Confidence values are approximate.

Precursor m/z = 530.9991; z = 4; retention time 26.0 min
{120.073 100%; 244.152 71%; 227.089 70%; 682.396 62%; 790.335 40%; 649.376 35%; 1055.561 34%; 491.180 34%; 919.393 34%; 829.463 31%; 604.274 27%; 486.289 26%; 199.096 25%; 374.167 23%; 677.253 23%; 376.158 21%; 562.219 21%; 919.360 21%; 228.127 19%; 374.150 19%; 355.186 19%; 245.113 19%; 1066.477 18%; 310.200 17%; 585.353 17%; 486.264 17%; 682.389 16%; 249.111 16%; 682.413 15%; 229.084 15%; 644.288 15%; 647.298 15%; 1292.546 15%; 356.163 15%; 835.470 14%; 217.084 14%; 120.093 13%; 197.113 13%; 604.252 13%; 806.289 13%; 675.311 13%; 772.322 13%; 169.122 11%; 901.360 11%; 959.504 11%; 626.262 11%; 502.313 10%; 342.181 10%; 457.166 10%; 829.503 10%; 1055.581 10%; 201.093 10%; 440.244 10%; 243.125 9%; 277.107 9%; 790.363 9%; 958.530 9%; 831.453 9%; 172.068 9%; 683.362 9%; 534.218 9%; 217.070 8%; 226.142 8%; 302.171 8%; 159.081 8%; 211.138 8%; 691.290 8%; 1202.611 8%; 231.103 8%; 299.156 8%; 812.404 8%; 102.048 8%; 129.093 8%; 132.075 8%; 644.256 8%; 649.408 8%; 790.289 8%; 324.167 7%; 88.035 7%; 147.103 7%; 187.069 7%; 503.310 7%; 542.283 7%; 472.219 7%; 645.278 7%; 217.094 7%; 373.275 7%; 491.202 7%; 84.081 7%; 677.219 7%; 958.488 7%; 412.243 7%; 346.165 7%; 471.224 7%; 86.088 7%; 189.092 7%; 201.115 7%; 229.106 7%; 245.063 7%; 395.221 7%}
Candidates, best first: {"LPMFDADEFPEFPVIEPK": "probable, 95%"}
Formula: C101H145N19O29S; Precursor mass error: -23.7 ppm; Matched intensity: 19%; Cleavages seen: 11 of 17; Observed mass: 2119.967 Da; Order taken from the database: L1-M3, F4-D5, I15-K18
Fragment assignments: 84.081 -> imm K-NH3; 324.167 -> b3-H2O; 342.181 -> b3; 486.289 -> y4; 585.353 -> y5; 604.274 -> b5; 675.311 -> b6; 682.413 -> y6; 772.322 -> b7-H2O; 790.335 -> b7; 829.463 -> y7; 901.360 -> b8-H2O; 919.393 -> b8; 958.530 -> y8; 1055.581 -> y9; 1292.546 -> b11

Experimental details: Conditions of this sample: organism: Helicobacter pylori. Enzyme: trypsin.